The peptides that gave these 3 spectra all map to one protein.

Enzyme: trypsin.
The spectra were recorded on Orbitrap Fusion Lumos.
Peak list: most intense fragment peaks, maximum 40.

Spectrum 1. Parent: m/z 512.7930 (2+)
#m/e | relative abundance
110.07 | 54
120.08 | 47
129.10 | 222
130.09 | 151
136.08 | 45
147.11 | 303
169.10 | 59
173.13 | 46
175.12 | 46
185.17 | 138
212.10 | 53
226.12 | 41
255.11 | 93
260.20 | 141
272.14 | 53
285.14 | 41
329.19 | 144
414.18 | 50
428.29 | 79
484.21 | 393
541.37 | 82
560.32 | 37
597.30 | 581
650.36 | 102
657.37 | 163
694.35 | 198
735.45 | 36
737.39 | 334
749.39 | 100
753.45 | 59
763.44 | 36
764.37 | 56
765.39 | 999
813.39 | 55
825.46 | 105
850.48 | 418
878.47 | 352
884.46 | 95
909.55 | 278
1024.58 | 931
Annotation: 147.11 (y1 +K), 260.20 (y2 +L), 428.29 (y4 +PA), 541.37 (y5 +L), 753.45 (y7 +PD), 909.55 (y8 +R), 272.14 (b2 +DR), 484.21 (b4 +PD), 597.30 (b5 +L), 694.35 (b6 +P), 765.39 (b7 +A), 878.47 (b8 +L), 129.10 (y1-H2O), 130.09 (y1-NH3), 255.11 (b2-NH3), 737.39 (a7), 850.48 (a8), 1024.58 (parent), 169.10 (internal PA)
Plausible peptides:
1. DRPDLPALK (confidence 99%)

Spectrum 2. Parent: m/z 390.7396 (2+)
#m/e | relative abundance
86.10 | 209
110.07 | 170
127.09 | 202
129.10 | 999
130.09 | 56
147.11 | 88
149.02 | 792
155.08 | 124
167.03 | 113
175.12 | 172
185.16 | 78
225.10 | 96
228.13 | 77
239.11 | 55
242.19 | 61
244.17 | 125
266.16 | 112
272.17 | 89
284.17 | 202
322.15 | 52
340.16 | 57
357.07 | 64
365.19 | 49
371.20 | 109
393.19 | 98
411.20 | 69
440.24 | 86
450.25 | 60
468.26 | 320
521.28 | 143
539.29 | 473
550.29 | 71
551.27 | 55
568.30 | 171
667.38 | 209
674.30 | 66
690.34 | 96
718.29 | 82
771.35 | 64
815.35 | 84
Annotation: 147.11 (y1 +K), 284.17 (y2 +H), 371.20 (y3 +S), 468.26 (y4 +P), 539.29 (y5 +A), 242.19 (b2 +LK), 129.10 (y1-H2O), 130.09 (y1-NH3), 266.16 (y2-H2O), 450.25 (y4-H2O), 521.28 (y5-H2O), 322.15 (internal PSH), 393.19 (internal APSH), 86.10 (immonium L/I), 110.07 (immonium H)
Plausible peptides:
1. LKAPSHK (confidence 99%)

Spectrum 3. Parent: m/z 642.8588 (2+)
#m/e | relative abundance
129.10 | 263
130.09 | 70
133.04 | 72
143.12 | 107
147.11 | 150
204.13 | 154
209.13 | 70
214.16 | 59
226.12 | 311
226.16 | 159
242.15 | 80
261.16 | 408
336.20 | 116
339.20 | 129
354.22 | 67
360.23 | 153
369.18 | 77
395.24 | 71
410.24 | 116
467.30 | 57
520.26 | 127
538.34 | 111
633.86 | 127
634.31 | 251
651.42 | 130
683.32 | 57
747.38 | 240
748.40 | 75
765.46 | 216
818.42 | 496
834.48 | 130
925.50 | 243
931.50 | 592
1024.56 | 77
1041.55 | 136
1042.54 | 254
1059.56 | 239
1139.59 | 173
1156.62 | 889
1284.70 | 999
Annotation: 147.11 (y1 +K), 204.13 (y2 +G), 261.16 (y3 +G), 360.23 (y4 +V), 520.26 (y5 +C(+57.02)), 747.38 (y7 +LN), 818.42 (y8 +A), 931.50 (y9 +L), 1059.56 (y10 +Q), 1156.62 (y11 +P), 226.16 (b2 +KP), 354.22 (b3 +Q), 467.30 (b4 +L), 538.34 (b5 +A), 651.42 (b6 +L), 765.46 (b7 +N), 925.50 (b8 +C(+57.02)), 1024.56 (b9 +V), 129.10 (y1-H2O), 130.09 (y1-NH3), 1042.54 (y10-NH3), 1139.59 (y11-NH3), 209.13 (b2-NH3), 336.20 (b3-H2O), 633.86 (parent-H2O++), 1284.70 (parent), 214.16 (internal QL-CO), 226.12 (internal PQ), 242.15 (internal QL), 339.20 (internal PQL), 410.24 (internal PQLA), 133.04 (immonium C(cam))
Plausible peptides:
1. KPQLALNC(+57.02)VGGK (confidence 99%)

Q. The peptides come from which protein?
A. Enoyl-[acyl-carrier-protein] reductase, mitochondrial (g.20942, A0A1B6EQ08, Cuerna arida).

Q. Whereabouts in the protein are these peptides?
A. DRPDLPALK (216-224), KPQLALNCVGGK (255-266), LKAPSHK (340-346).

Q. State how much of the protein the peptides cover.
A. The coverage comes to 28 of 377 residues, or 7%.